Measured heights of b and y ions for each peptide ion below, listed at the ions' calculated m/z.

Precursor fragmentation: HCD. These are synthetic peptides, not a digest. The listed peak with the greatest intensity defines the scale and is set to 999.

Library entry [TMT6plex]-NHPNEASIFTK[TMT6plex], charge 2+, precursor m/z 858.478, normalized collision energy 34
- 344.213; 599 b1
- 376.276; 220 y1
- 477.323; 210 y2
- 481.272; 999 b2
- 578.325; 20 b3
- 624.392; 310 y3
- 686.875; 140 y10²⁺
- 692.368; 60 b4
- 737.476; 130 y4
- 821.410; 160 b5
- 824.508; 200 y5
- 892.447; 120 b6
- 895.545; 180 y6
- 979.479; 60 b7
- 1024.588; 70 y7
- 1092.564; 90 b8
- 1138.631; 70 y8
- 1235.683; 869 y9
- 1239.632; 80 b9
- 1340.680; 60 b10
- 1372.742; 70 y10

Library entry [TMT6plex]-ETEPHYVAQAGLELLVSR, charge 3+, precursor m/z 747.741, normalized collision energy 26
- 175.119; 40 y1
- 262.151; 60 y2
- 361.219; 70 y3
- 412.211; 839 b5²⁺
- 474.303; 30 y4
- 493.743; 999 b6²⁺
- 543.277; 699 b7²⁺
- 578.795; 579 b8²⁺
- 587.388; 60 y5
- 589.303; 380 b3
- 642.825; 529 b9²⁺
- 678.343; 559 b10²⁺
- 686.356; 70 b4
- 706.854; 200 b11²⁺
- 716.430; 160 y6
- 763.396; 100 b12²⁺
- 823.415; 130 b5
- 826.960; 280 y15²⁺
- 829.514; 60 y7
- 886.536; 430 y8
- 941.001; 60 b15²⁺
- 957.573; 290 y9
- 986.478; 100 b6
- 1085.631; 190 y10
- 1156.668; 290 y11
- 1255.737; 140 y12
- 1418.800; 60 y13

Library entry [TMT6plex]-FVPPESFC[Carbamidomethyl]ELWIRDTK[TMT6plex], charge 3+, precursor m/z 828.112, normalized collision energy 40
- 376.276; 190 y1
- 377.239; 999 b1
- 476.307; 490 b2
- 477.323; 300 y2
- 524.311; 10 y6²⁺
- 573.360; 30 b3
- 580.853; 80 y7²⁺
- 592.350; 100 y3
- 645.374; 20 y8²⁺
- 748.451; 30 y4
- 798.924; 20 y10²⁺
- 799.455; 60 b5
- 842.440; 80 y11²⁺
- 861.536; 30 y5
- 886.487; 50 b6
- 906.961; 30 y12²⁺
- 955.488; 220 y13²⁺
- 1004.014; 320 y14²⁺
- 1033.556; 40 b7
- 1047.615; 50 y6
- 1053.548; 20 y15²⁺
- 1160.699; 40 y7
- 1289.741; 20 y8
- 1322.629; 20 b9
- 1449.772; 30 y9
- 1596.841; 20 y10
- 1683.873; 30 y11
- 1812.915; 10 y12
- 1909.968; 20 y13

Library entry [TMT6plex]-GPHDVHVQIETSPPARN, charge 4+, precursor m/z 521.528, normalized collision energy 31
- 133.061; 20 y1
- 229.130; 50 y4²⁺
- 261.155; 20 b3²⁺
- 277.656; 759 y5²⁺
- 287.192; 20 b1
- 318.669; 60 b4²⁺
- 321.172; 30 y6²⁺
- 360.199; 40 y3
- 367.200; 310 b8³⁺
- 368.203; 50 b5²⁺
- 404.894; 80 b9³⁺
- 436.732; 350 b6²⁺
- 447.909; 180 b10³⁺
- 457.252; 849 y4
- 481.591; 80 b11³⁺
- 486.267; 270 b7²⁺
- 521.303; 340 b3
- 550.296; 999 b8²⁺
- 554.305; 859 y5
- 606.838; 420 b9²⁺
- 636.330; 170 b4
- 641.337; 160 y6
- 671.359; 460 b10²⁺
- 721.883; 110 b11²⁺
- 735.399; 80 b5
- 742.384; 210 y7
- 765.399; 60 b12²⁺
- 871.427; 30 y8
- 872.458; 60 b6
- 971.526; 50 b7

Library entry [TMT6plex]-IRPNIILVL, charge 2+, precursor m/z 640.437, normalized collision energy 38
- 132.102; 30 y1
- 231.170; 120 y2
- 343.254; 10 b1
- 355.729; 40 b4²⁺
- 412.271; 170 b5²⁺
- 457.338; 10 y4
- 468.813; 709 b6²⁺
- 469.313; 230 y8²⁺
- 499.355; 20 b2
- 525.355; 999 b7²⁺
- 574.889; 290 b8²⁺
- 710.451; 20 b4
- 823.535; 80 b5
- 936.619; 160 b6
- 937.619; 60 y8
- 1049.703; 170 b7
- 1148.772; 20 b8

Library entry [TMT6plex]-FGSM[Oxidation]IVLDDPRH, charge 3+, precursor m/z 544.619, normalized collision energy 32
- 156.077; 70 y1
- 205.119; 40 y3²⁺
- 262.632; 10 y4²⁺
- 320.146; 10 y5²⁺
- 376.688; 50 y6²⁺
- 409.231; 999 y3
- 426.222; 20 y7²⁺
- 434.260; 20 b2
- 521.292; 80 b3
- 524.258; 40 y4
- 639.284; 140 y5
- 668.328; 549 b4
- 738.890; 10 b11²⁺
- 752.369; 340 y6
- 781.412; 370 b5
- 851.437; 100 y7
- 880.480; 70 b6
- 964.521; 20 y8

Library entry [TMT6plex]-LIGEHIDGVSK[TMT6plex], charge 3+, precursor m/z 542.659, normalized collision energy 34
- 343.254; 40 b1
- 376.276; 50 y1
- 390.234; 999 b5²⁺
- 446.776; 100 b6²⁺
- 456.338; 40 b2
- 463.308; 430 y2
- 492.787; 30 y7²⁺
- 504.290; 380 b7²⁺
- 513.360; 50 b3
- 532.801; 240 b8²⁺
- 562.376; 70 y3
- 582.335; 50 b9²⁺
- 619.398; 370 y4
- 625.851; 10 b10²⁺
- 642.402; 649 b4
- 734.425; 619 y5
- 779.461; 190 b5
- 847.509; 110 y6

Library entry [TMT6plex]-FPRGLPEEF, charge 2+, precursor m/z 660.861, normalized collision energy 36
- 166.086; 500 y1
- 295.129; 89 y2
- 344.211; 268 b4²⁺
- 377.239; 963 b1
- 400.753; 250 b5²⁺
- 424.171; 54 y3
- 449.279; 196 b6²⁺
- 474.291; 54 b2
- 513.800; 999 b7²⁺
- 521.224; 678 y4
- 578.322; 749 b8²⁺
- 630.393; 143 b3
- 634.308; 54 y5
- 687.414; 89 b4
- 800.498; 178 b5
- 847.431; 36 y7
- 944.484; 839 y8
- 1026.593; 178 b7
- 1155.636; 71 b8

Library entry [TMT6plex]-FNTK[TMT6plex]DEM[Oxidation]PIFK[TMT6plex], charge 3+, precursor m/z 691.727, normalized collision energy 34
- 367.244; 40 y4²⁺
- 376.276; 300 y1
- 377.239; 120 b1
- 475.297; 80 b4²⁺
- 491.282; 60 b2
- 523.344; 440 y2
- 532.811; 999 b5²⁺
- 592.329; 50 b3
- 597.332; 749 b6²⁺
- 636.428; 60 y3
- 670.850; 320 b7²⁺
- 733.481; 609 y4
- 775.918; 60 b9²⁺
- 791.949; 30 y9²⁺
- 848.971; 60 y10²⁺
- 849.452; 50 b10²⁺
- 880.516; 40 y5
- 1064.614; 60 b5

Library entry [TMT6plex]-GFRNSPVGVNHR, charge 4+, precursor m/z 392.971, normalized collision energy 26
- 156.593; 30 y2²⁺
- 175.119; 80 y1
- 213.614; 30 y3²⁺
- 263.148; 20 y4²⁺
- 291.659; 20 y5²⁺
- 295.684; 10 b3²⁺
- 312.178; 90 y2
- 352.706; 80 b4²⁺
- 389.720; 10 y7²⁺
- 396.222; 819 b5²⁺
- 426.221; 390 y3
- 444.748; 20 b6²⁺
- 494.282; 120 b7²⁺
- 522.793; 999 b8²⁺
- 525.289; 50 y4
- 572.327; 90 b9²⁺
- 582.311; 300 y5
- 629.349; 50 b10²⁺
- 681.379; 20 y6
- 1044.579; 20 b8

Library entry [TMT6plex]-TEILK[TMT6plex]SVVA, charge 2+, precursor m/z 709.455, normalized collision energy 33
- 189.123; 10 y2
- 331.218; 90 b1
- 460.260; 140 b2
- 522.347; 230 b5²⁺
- 565.863; 300 b6²⁺
- 573.345; 80 b3
- 615.397; 999 b7²⁺
- 664.931; 809 b8²⁺
- 686.429; 60 b4
- 732.482; 50 y5
- 845.566; 30 y6
- 958.650; 30 y7
- 1087.692; 30 y8

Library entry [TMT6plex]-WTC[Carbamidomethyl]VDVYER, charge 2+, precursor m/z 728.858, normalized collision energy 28
- 175.119; 490 y1
- 304.162; 30 y2
- 416.250; 230 b1
- 467.225; 50 y3
- 517.297; 100 b2
- 566.293; 999 y4
- 677.328; 70 b3
- 681.320; 40 y5
- 776.396; 50 b4
- 780.389; 40 y6
- 891.423; 929 b5
- 940.419; 80 y7
- 990.492; 260 b6
- 1041.467; 250 y8
- 1153.555; 80 b7
- 1282.598; 130 b8